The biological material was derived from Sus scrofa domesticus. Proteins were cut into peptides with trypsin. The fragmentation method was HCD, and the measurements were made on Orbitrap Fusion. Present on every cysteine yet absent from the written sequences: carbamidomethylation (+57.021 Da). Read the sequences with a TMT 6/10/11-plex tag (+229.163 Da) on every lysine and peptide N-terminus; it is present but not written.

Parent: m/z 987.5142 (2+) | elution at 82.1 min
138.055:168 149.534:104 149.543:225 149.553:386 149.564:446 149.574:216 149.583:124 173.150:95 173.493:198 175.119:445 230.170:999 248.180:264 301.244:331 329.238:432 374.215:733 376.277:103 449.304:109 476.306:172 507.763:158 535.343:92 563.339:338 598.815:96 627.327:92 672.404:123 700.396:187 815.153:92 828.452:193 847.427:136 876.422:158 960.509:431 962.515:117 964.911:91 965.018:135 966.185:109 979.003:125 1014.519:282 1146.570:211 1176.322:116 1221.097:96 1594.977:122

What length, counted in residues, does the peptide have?
Length: 16 residues.

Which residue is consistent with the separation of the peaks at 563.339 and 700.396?
The residue matching the gap of 137.057 is histidine (H), residue mass 137.059.

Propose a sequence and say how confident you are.
VFSHQADLSGITDQAR (confidence 99%)

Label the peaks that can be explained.
175.119 y(1) +R
374.215 y(3) +QA
847.427 y(8)
960.509 y(9) +L
1146.570 y(11) +AD
329.238 b(1) +V
476.306 b(2) +F
563.339 b(3) +S
700.396 b(4) +H
828.452 b(5) +Q
1014.519 b(7) +AD
598.815 b(9)-18^2
627.327 b(10)-18^2
301.244 a(1)
535.343 a(3)
672.404 a(4)
979.003 prec-17^2
230.170 intact tag